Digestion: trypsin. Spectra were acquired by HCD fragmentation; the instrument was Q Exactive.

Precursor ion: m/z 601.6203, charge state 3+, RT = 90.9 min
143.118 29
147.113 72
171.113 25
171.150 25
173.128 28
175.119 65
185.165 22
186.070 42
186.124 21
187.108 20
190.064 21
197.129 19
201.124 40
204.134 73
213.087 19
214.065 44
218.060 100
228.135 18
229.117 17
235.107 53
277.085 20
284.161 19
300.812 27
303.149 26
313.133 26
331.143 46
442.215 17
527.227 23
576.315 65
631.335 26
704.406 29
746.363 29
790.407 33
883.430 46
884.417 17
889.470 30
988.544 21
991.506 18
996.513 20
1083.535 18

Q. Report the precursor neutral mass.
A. Result 1801.839 Da; calc: (m/z − 1.00728) × 3.

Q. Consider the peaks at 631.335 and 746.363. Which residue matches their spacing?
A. The residue mass of aspartate (D) is 115.027, which matches the gap of 115.028.

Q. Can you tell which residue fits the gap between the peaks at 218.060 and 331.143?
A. Peak-to-peak difference 113.083; matches leucine or isoleucine (L/I), residue mass 113.084.

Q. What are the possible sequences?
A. C(+57.02)GIEM(+15.99)LSLHDAENLGK [99%]

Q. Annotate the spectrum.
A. 147.113 y1; 204.134 y2; 631.335 y6; 746.363 y7; 883.430 y8; 442.215 y8++; 996.513 y9; 1083.535 y10; 218.060 b2; 331.143 b3; 186.124 y2-H2O; 187.108 y2-NH3; 313.133 b3-H2O; 190.064 a2; 303.149 a3; 143.118 internal GI-CO; 171.113 internal GI; 173.128 internal LS-CO; 201.124 internal LS; 228.135 internal NL; 277.085 internal EM(+15.99)

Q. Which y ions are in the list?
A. y1, y2, y6, y7, y8, y9 and y10.

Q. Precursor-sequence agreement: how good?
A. That is an error of +2.9 ppm, since the calculated m/z is 601.6186.

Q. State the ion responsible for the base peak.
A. It is b2 at m/z 218.060: the first 2 residues (CG), charge 1+.

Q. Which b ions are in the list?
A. b2 and b3.